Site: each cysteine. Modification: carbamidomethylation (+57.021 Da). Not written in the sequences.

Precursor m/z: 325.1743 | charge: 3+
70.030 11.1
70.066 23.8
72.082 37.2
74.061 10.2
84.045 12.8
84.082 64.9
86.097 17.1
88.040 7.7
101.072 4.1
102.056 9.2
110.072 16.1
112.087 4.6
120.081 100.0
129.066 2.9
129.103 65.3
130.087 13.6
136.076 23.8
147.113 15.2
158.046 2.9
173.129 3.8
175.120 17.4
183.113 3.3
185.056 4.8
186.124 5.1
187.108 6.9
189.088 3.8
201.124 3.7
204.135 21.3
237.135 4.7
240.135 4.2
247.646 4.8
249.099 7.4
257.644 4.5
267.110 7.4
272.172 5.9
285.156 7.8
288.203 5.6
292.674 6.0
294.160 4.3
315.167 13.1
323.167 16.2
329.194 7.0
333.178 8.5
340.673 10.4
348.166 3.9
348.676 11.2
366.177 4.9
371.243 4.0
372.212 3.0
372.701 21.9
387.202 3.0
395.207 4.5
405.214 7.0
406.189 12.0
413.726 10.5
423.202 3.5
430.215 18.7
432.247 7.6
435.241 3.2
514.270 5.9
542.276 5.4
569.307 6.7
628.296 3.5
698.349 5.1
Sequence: FKEHVEGK
Conf.: near certain
Lower-ranked matches: none close
Chemical formula: C44H68N12O13; Monoisotopic mass: 972.5029 Da; Mass error: -1.9 ppm; Bonds covered: 7 of 7; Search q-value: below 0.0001; Source protein: Puromycin-sensitive aminopeptidase (Npepps, Q11011); Residues: 730-737; Protein's organism: Mus musculus; Residues the ladder does not order: none
Fragment annotation: 72.082 = imm V; 74.061 = y1++; 84.045 = imm E-H2O; 84.082 = imm K-NH3; 102.056 = imm E; 110.072 = imm H; 120.081 = imm F; 129.103 = y1-H2O; 130.087 = y1-NH3; 147.113 = y1; 186.124 = y2-H2O; 187.108 = y2-NH3; 204.135 = y2; 285.156 = y5++; 315.167 = y3-H2O; 333.178 = y3; 340.673 = y6-H2O++; 348.166 = internal-EHV-H2O; 366.177 = internal-EHV; 387.202 = b3-H2O; 395.207 = internal-KEH; 405.214 = b3; 413.726 = y7++; 423.202 = internal-HVEG; 432.247 = y4; 542.276 = b4; 569.307 = y5; 698.349 = y6

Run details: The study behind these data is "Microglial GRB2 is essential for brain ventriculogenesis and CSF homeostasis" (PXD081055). Sample origin: Mus musculus. Digestion was done with trypsin. Setup: Q Exactive Plus, HCD.